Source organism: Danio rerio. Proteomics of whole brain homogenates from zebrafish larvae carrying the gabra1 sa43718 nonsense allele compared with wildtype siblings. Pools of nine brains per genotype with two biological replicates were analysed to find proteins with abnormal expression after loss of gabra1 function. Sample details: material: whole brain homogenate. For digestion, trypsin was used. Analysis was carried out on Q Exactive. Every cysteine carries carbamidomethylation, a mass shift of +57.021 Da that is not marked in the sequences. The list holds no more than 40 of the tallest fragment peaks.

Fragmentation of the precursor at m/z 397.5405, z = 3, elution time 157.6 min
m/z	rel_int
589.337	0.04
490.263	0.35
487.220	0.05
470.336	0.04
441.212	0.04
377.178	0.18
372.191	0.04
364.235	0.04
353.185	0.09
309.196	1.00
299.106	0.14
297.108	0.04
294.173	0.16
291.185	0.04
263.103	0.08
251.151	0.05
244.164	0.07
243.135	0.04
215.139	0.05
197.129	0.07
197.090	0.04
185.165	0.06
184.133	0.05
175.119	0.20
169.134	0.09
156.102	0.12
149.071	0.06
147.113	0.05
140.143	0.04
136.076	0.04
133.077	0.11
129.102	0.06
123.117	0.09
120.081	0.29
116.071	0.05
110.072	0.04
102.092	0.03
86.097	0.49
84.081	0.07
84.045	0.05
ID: ELFDPVISDR 0.99
Mass error: +1.5 ppm; Explained intensity: 39%; Cleavages seen: 5 of 9; Precursor neutral mass: 1189.600 Da; Residues whose order the peaks leave open: E1-L2, F3-P5, S8-D9
Interpreted peaks: imm(E-18) (84.05); imm(L/I) (86.10); imm(F) (120.08); y1 (175.12); a2 (215.14); b2 (243.14); b3-18 (372.19); y3 (377.18); b4-18 (487.22); y4 (490.26); y5 (589.34)